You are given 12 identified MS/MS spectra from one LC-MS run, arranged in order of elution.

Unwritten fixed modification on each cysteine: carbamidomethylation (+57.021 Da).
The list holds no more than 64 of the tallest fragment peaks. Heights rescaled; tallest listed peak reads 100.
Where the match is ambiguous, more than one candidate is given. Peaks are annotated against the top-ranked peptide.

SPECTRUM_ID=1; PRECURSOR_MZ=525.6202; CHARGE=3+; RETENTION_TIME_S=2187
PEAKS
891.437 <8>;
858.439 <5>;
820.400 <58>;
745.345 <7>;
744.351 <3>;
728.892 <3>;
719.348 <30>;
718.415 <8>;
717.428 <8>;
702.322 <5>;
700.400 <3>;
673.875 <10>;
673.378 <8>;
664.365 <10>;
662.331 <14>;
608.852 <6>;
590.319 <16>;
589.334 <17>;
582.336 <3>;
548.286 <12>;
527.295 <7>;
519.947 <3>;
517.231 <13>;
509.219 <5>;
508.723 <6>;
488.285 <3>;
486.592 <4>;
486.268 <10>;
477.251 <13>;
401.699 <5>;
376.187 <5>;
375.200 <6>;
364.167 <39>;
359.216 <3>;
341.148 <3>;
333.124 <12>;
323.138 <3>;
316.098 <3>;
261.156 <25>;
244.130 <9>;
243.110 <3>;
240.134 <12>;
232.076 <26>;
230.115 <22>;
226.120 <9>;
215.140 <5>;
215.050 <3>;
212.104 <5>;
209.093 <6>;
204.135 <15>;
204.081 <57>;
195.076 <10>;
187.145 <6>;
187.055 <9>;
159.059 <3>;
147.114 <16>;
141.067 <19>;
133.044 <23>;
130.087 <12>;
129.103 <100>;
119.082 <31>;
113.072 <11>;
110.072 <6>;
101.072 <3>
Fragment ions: 147.114 [y1], 261.156 [y2], 375.200 [y3], 488.285 [y4], 589.334 [y5], 717.428 [y6], 359.216 [y6 2+], 608.852 [y10 2+], 673.378 [y11 2+], 230.115 [b2], 244.130 [b4 2+], 745.345 [b6], 129.103 [y1-H2O], 130.087 [y1-NH3], 700.400 [y6-NH3], 664.365 [y11-H2O 2+], 728.892 [y12-NH3 2+], 212.104 [b2-H2O], 341.148 [b3-H2O], 364.167 [b6-H2O 2+], 519.947 [precursor-NH3 3+], 101.072 [imm. Q], 673.875 [y11 2+ isotope]
Potential peptides:
1) TQEKEQ[Deamidated]IKTLNNK - 98%
Calculated mass: 1573.8312 Da
Matched intensity: 39%

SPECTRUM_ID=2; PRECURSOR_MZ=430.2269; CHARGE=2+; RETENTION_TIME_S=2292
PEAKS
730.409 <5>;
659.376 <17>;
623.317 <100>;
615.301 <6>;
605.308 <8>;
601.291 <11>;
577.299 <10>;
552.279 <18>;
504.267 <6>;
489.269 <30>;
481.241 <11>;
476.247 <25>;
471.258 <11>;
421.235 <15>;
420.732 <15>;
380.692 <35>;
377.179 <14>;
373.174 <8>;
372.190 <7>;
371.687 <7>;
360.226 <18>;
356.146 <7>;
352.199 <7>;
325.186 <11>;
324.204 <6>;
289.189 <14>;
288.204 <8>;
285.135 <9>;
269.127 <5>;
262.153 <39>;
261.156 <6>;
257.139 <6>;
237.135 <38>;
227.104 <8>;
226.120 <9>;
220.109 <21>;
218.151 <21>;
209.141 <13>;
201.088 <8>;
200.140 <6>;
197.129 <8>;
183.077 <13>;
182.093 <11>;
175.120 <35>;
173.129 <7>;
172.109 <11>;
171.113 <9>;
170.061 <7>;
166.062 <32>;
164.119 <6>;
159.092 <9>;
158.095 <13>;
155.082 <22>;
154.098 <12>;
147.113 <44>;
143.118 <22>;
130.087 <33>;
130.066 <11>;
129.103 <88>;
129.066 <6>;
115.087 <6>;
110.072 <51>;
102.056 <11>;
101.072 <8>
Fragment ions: 147.113 [y1], 218.151 [y2], 289.189 [y3], 360.226 [y4], 489.269 [y5], 659.376 [y7], 730.409 [y8], 129.103 [y1-H2O], 130.087 [y1-NH3], 200.140 [y2-H2O], 471.258 [y5-H2O], 182.093 [b2-H2O], 183.077 [b2-NH3], 352.199 [b4-H2O], 481.241 [b5-H2O], 552.279 [b6-H2O], 623.317 [b7-H2O], 101.072 [a1], 172.109 [a2], 420.732 [precursor-H2O 2+], 102.056 [imm. E], 421.235 [precursor-H2O 2+ isotope]
Potential peptides:
1) QAGLEAAAK with an M+1 precursor - 85%
2) Q[Deamidated]AGLEAAAK - 5%
Calculated mass: 857.4607 Da
Matched intensity: 46%

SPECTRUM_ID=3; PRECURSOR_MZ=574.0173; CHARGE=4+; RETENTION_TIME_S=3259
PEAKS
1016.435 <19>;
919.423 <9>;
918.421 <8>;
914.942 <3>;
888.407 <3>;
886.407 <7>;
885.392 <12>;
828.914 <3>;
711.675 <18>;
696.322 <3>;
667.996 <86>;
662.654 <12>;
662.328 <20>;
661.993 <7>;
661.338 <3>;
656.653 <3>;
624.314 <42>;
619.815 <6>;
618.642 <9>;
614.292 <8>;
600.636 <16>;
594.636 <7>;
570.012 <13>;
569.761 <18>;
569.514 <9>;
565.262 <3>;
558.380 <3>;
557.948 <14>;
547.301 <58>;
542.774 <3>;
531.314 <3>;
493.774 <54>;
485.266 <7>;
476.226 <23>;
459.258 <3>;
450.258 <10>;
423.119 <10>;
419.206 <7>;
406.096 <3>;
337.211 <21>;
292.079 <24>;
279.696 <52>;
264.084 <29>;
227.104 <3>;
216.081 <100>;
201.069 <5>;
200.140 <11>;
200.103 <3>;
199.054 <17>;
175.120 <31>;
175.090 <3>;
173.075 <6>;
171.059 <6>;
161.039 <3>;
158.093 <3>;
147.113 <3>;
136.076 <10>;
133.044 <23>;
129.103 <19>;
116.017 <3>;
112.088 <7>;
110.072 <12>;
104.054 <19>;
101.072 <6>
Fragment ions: 175.120 [y1], 558.380 [y4], 279.696 [y4 2+], 337.211 [y5 2+], 450.258 [y7 2+], 493.774 [y8 2+], 619.815 [y10 2+], 557.948 [y13 3+], 600.636 [y14 3+], 624.314 [y15 3+], 667.996 [y16 3+], 711.675 [y17 3+], 292.079 [b2], 423.119 [b3], 158.093 [y1-NH3], 485.266 [y8-NH3 2+], 542.774 [y9-NH3 2+], 133.044 [a1], 264.084 [a2], 569.514 [precursor-H2O 4+], 569.761 [precursor-NH3 4+], 200.103 [internal AQ], 227.104 [internal PE], 101.072 [imm. Q], 104.054 [imm. M], 110.072 [imm. H], 112.088 [imm. R-NH3], 136.076 [imm. Y], 570.012 [precursor-NH3 4+ isotope]
Potential peptides:
1) CMMAQYNRHDSPEDVKRR - 99%
Calculated mass: 2292.0310 Da
Matched intensity: 57%

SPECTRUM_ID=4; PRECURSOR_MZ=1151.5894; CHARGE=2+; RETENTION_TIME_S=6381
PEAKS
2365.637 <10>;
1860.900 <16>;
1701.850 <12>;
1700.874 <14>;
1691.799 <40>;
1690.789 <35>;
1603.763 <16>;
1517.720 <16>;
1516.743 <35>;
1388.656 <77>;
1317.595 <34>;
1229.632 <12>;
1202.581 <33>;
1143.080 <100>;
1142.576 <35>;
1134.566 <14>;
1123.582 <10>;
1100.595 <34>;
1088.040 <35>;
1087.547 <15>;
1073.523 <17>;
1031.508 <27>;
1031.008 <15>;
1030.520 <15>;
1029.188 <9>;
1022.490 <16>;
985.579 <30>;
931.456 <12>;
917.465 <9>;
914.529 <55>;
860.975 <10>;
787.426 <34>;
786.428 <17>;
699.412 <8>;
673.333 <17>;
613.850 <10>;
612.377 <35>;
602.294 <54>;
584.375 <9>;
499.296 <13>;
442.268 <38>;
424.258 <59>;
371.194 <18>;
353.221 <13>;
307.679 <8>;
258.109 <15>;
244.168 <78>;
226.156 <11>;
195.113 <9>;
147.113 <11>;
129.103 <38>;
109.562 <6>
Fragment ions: 147.113 [y1], 244.168 [y2], 442.268 [y4], 602.294 [y5], 673.333 [y6], 1073.523 [y10], 1202.581 [y11], 1317.595 [y12], 1388.656 [y13], 1603.763 [y15], 1690.789 [y16], 1031.008 [y19 2+], 1087.547 [y20 2+], 499.296 [b4], 612.377 [b5], 699.412 [b6], 786.428 [b7], 914.529 [b8], 985.579 [b9], 1100.595 [b10], 1229.632 [b11], 1516.743 [b14], 1700.874 [b16], 1860.900 [b17], 129.103 [y1-H2O], 226.156 [y2-H2O], 424.258 [y4-H2O], 1022.490 [y19-NH3 2+], 353.221 [b3-NH3], 584.375 [a5], 1142.576 [precursor-H2O 2+], 1143.080 [precursor-NH3 2+], 258.109 [internal QE], 371.194 [internal LQE], 1031.508 [y19 2+ isotope], 1088.040 [y20 2+ isotope], 1691.799 [y16 isotope]
Potential peptides:
1) KLQELSSKADEASELACPTPK - 99%
Calculated mass: 2301.1522 Da
Matched intensity: 86%

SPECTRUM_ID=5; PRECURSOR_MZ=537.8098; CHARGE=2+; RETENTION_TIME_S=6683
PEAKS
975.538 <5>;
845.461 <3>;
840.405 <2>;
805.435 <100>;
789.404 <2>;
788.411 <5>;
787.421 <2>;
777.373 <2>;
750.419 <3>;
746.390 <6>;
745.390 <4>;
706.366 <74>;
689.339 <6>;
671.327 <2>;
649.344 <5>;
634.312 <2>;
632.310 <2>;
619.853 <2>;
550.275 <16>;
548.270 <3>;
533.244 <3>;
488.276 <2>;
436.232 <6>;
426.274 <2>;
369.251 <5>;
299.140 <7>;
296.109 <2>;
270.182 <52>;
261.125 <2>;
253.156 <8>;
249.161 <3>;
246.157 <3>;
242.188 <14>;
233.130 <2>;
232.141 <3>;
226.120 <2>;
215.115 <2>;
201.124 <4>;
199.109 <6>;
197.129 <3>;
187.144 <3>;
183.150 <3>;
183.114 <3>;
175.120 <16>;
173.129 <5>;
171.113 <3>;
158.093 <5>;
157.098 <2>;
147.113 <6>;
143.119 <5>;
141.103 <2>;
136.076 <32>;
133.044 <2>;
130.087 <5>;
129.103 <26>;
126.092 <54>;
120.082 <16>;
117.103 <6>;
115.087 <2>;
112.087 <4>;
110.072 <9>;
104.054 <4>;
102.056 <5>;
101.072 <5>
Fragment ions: 175.120 [y1], 232.141 [y2], 436.232 [y4], 550.275 [y5], 649.344 [y6], 706.366 [y7], 805.435 [y8], 270.182 [b2], 369.251 [b3], 426.274 [b4], 158.093 [y1-NH3], 215.115 [y2-NH3], 533.244 [y5-NH3], 689.339 [y7-NH3], 788.411 [y8-NH3], 253.156 [b2-NH3], 242.188 [a2], 129.103 [internal VG-CO], 157.098 [internal VG], 112.087 [imm. R-NH3], 120.082 [imm. F]
Potential peptides:
1) [Acetyl]-VKVGVNGFGR - 95%
2) VK[Acetyl]VGVNGFGR - 5%
Calculated mass: 1073.5982 Da
Matched intensity: 62%

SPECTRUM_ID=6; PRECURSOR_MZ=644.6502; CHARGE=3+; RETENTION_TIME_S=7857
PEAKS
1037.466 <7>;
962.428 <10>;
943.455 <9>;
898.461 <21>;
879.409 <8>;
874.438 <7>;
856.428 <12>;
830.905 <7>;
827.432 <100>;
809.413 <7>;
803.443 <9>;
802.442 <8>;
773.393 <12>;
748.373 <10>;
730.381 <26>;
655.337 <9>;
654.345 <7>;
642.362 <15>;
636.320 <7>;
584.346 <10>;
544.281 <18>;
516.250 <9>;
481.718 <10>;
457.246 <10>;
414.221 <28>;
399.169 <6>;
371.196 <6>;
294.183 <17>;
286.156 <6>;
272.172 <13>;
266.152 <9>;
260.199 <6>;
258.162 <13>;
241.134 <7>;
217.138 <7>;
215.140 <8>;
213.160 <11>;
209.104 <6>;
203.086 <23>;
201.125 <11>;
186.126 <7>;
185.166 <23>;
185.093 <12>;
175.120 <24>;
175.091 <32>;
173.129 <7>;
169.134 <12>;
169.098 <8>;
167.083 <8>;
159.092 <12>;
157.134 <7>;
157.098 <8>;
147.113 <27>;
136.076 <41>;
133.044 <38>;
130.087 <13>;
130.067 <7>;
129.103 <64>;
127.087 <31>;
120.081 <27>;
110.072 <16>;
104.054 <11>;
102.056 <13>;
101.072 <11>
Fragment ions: 147.113 [y1], 294.183 [y2], 457.246 [y3], 544.281 [y4], 730.381 [y6], 827.432 [y7], 414.221 [y7 2+], 203.086 [b2], 773.393 [b7], 874.438 [b8], 129.103 [y1-H2O], 130.087 [y1-NH3], 856.428 [b8-H2O], 175.091 [a2], 157.098 [internal PS-CO], 167.083 [internal PS-H2O], 169.098 [internal AP], 185.093 [internal PS], 371.196 [internal PSVS], 102.056 [imm. E], 104.054 [imm. M], 120.081 [imm. F], 133.044 [imm. C(cam)], 136.076 [imm. Y]
Potential peptides:
1) AMLKAEETCAPSVSYFK - 99%
Calculated mass: 1930.9169 Da
Matched intensity: 57%

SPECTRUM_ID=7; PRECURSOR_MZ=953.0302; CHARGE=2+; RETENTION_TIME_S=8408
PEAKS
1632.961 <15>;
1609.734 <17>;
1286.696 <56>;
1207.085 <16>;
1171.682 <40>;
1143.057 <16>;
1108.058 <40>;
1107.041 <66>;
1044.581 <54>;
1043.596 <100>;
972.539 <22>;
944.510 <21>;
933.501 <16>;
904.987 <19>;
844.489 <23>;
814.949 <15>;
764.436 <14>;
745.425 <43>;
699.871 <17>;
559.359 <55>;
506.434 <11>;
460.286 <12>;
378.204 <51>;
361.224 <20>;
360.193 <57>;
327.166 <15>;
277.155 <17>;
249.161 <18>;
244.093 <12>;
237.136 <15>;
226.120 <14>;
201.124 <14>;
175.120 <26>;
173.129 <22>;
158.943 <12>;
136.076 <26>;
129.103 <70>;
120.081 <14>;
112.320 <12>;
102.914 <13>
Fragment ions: 175.120 [y1], 361.224 [y3], 460.286 [y4], 559.359 [y5], 745.425 [y7], 844.489 [y8], 972.539 [y9], 1043.596 [y10], 1171.682 [y11], 1286.696 [y12], 764.436 [y14 2+], 814.949 [y15 2+], 277.155 [b2], 378.204 [b3], 933.501 [b8], 360.193 [b3-H2O], 249.161 [a2], 944.510 [precursor-NH3 2+], 244.093 [internal QD], 136.076 [imm. Y]
Potential peptides:
1) LYTLQDKAQVADVVVSR - 99%
Calculated mass: 1904.0367 Da
Matched intensity: 58%

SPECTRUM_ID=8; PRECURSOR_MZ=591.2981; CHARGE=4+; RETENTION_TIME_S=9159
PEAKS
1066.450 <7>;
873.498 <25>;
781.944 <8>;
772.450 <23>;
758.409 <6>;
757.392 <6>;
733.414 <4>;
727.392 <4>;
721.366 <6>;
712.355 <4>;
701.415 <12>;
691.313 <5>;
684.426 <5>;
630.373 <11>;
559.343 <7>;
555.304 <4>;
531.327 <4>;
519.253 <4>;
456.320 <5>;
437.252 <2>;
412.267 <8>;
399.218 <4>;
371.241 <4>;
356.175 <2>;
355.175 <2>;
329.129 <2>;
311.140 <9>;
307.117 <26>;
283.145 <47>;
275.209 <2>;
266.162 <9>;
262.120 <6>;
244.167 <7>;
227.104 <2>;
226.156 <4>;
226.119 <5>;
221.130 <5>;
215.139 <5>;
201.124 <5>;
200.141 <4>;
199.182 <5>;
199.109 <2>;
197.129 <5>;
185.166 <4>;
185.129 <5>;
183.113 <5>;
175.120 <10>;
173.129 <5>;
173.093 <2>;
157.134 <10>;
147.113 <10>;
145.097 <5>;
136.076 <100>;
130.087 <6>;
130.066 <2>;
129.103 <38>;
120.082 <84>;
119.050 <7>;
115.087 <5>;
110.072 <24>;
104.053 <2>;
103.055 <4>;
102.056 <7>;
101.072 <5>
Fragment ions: 147.113 [y1], 275.209 [y2], 412.267 [y3], 559.343 [y4], 630.373 [y5], 701.415 [y6], 772.450 [y7], 873.498 [y8], 437.252 [y8 2+], 311.140 [b2], 129.103 [y1-H2O], 130.087 [y1-NH3], 283.145 [a2], 145.097 [internal TA-CO], 173.093 [internal TA], 197.129 [internal LT-H2O], 215.139 [internal LT], 262.120 [internal FN], 266.162 [internal HK], 356.175 [internal AFH], 102.056 [imm. E], 110.072 [imm. H], 120.082 [imm. F], 136.076 [imm. Y]
Potential peptides:
1) YFFNKEGDFNNLTAAAFHKK - 90%
Calculated mass: 2361.1542 Da
Matched intensity: 68%

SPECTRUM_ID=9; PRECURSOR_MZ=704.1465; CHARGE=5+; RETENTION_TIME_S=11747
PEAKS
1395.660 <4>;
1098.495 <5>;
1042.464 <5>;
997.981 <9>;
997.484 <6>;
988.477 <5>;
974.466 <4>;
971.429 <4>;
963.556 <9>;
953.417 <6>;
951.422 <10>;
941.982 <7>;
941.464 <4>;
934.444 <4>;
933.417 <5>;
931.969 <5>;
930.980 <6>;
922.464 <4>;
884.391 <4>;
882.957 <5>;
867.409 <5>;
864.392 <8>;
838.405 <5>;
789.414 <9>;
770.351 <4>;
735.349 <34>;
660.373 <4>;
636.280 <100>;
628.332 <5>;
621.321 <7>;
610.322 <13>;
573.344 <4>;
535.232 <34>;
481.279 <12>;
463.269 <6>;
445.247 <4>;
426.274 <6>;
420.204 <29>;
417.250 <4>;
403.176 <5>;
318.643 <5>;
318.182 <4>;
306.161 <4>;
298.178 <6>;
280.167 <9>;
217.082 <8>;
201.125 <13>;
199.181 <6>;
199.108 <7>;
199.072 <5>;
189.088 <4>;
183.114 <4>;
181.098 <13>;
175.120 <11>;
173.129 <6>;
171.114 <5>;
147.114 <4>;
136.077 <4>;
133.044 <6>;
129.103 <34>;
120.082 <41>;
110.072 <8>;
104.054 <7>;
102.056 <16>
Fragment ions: 175.120 [y1], 306.161 [y2], 420.204 [y3], 535.232 [y4], 636.280 [y5], 318.643 [y5 2+], 735.349 [y6], 864.392 [y7], 951.422 [y8], 1098.495 [y9], 1395.660 [y12], 628.332 [b6], 997.484 [b19 2+], 403.176 [y3-NH3], 933.417 [y8-H2O], 481.279 [b5-H2O], 610.322 [b6-H2O], 770.351 [b7-H2O], 884.391 [b9-H2O], 971.429 [b10-H2O], 1042.464 [b11-H2O], 988.477 [b19-H2O 2+], 102.056 [a1], 171.114 [internal GL], 173.129 [internal TV-CO], 181.098 [internal PT-H2O], 183.114 [internal TV-H2O], 189.088 [internal SE-CO], 199.072 [internal SE-H2O], 199.108 [internal PT], 201.125 [internal TV], 217.082 [internal SE], 280.167 [internal PTV-H2O], 298.178 [internal PTV], 318.182 [internal GLF], 426.274 [internal KPTV], 445.247 [internal PTVF], 104.054 [imm. M], 120.082 [imm. F], 133.044 [imm. C(cam)], 997.981 [b19 2+ isotope]
Potential peptides:
1) EGAKLECGGSAMEDKGLFIKPTVFSEVTDNMR - 90%
Calculated mass: 3515.6735 Da
Matched intensity: 76%

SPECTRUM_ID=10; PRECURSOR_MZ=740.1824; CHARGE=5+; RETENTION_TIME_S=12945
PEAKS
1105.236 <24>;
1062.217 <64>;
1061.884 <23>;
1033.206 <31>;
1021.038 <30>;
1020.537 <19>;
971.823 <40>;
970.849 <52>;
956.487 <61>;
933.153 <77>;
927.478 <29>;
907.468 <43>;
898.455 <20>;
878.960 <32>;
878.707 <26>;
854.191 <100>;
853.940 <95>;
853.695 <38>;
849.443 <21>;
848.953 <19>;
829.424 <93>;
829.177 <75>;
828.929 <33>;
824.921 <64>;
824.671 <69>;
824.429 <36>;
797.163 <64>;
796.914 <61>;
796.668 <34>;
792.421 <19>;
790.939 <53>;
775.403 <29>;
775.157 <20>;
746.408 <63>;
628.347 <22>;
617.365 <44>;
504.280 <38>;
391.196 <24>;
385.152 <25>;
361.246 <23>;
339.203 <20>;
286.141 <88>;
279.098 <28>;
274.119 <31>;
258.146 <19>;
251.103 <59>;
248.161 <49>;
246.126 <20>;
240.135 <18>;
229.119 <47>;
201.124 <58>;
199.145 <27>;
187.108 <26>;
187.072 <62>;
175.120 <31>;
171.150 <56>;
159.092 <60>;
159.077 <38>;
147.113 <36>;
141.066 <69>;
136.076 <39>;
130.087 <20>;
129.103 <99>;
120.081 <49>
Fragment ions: 147.113 [y1], 248.161 [y2], 361.246 [y3], 790.939 [y14 2+], 956.487 [y17 2+], 1020.537 [y18 2+], 933.153 [y25 3+], 970.849 [y26 3+], 1061.884 [y28 3+], 187.072 [b2], 286.141 [b3], 129.103 [y1-H2O], 130.087 [y1-NH3], 159.077 [a2], 258.146 [a3], 136.076 [imm. Y], 159.092 [imm. W], 1021.038 [y18 2+ isotope], 1062.217 [y28 3+ isotope]
Potential peptides:
1) ADVVESWIGEKENSLKTDDYGRDLSSVQTLLTK - 90%
Calculated mass: 3695.8530 Da
Matched intensity: 33%

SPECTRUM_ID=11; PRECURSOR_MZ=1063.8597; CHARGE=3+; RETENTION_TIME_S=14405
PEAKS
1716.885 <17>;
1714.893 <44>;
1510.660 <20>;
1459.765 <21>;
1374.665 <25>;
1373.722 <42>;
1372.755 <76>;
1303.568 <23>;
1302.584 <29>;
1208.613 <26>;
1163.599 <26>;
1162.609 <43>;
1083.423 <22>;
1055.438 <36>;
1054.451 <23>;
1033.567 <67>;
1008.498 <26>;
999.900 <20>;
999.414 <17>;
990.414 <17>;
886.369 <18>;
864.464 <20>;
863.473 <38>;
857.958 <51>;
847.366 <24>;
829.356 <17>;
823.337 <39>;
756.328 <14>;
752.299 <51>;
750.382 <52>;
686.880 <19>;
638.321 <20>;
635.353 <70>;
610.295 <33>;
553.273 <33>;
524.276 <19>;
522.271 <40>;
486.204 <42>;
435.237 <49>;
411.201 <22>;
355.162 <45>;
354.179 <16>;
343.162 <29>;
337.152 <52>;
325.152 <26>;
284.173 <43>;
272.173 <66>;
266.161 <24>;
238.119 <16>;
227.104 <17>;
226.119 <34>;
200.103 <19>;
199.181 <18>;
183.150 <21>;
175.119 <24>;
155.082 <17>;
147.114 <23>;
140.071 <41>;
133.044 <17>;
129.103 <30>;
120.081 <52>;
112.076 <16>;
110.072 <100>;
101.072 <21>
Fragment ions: 175.119 [y1], 272.173 [y2], 435.237 [y3], 522.271 [y4], 635.353 [y5], 750.382 [y6], 863.473 [y7], 1033.567 [y9], 1162.609 [y10], 1372.755 [y12], 686.880 [y12 2+], 1714.893 [y16], 857.958 [y16 2+], 752.299 [b8], 847.366 [b9-H2O], 200.103 [internal AGA], 226.119 [internal PGA], 343.162 [internal PSAS], 354.179 [internal PGAGA], 101.072 [imm. Q], 133.044 [imm. C(cam)]
Potential peptides:
1) TTCSSGSALGPGAGAAQPSASPLEGLLDLSYPR with an M+1 precursor - 85%
2) TTCSSGSALGPGAGAAQ[Deamidated]PSASPLEGLLDLSYPR - 5%
Calculated mass: 3187.5456 Da
Matched intensity: 41%

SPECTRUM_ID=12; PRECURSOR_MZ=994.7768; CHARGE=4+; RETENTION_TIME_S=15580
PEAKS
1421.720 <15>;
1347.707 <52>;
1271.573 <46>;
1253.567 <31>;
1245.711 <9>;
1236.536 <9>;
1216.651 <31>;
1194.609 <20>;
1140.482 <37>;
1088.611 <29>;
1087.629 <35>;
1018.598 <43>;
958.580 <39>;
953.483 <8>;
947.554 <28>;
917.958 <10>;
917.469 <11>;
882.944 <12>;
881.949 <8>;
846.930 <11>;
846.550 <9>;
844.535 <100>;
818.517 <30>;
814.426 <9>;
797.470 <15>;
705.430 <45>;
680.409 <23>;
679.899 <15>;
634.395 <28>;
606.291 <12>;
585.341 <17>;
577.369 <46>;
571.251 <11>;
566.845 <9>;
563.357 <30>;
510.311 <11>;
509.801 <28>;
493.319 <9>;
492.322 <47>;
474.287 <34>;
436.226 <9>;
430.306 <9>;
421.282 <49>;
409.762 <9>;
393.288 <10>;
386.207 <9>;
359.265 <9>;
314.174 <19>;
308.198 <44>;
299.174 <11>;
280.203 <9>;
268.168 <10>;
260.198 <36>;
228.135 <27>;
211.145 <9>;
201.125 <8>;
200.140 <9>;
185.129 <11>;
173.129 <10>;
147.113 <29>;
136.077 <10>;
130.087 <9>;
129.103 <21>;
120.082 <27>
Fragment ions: 147.113 [y1], 260.198 [y2], 359.265 [y3], 430.306 [y4], 577.369 [y5], 844.535 [y8], 958.580 [y9], 1087.629 [y10], 1216.651 [y11], 1347.707 [y12], 201.125 [b2], 386.207 [b4], 606.291 [b6], 1271.573 [b12], 129.103 [y1-H2O], 130.087 [y1-NH3], 1140.482 [b11-H2O], 1253.567 [b12-H2O], 173.129 [a2], 185.129 [internal LA], 200.140 [internal LN-CO], 211.145 [internal LP], 228.135 [internal LN], 268.168 [internal PGI], 299.174 [internal ALN], 308.198 [internal LPP], 314.174 [internal AIE], 421.282 [internal LPPL], 492.322 [internal PPLLA], 563.357 [internal PPLLAA], 585.341 [internal PGIFAV], 120.082 [imm. F], 136.077 [imm. Y]
Potential peptides:
1) LSGQGYCFSASLPPLLAAAAIEALNIMEENPGIFAVLK - 90%
Calculated mass: 3975.0526 Da
Matched intensity: 63%

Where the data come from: The sample was prepared from Homo sapiens. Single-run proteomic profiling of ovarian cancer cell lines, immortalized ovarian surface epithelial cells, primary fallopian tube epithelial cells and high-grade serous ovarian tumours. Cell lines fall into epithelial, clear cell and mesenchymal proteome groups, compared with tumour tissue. The sample: material: cell line; strain: OVCA433. Protease: trypsin. Fragmentation = HCD.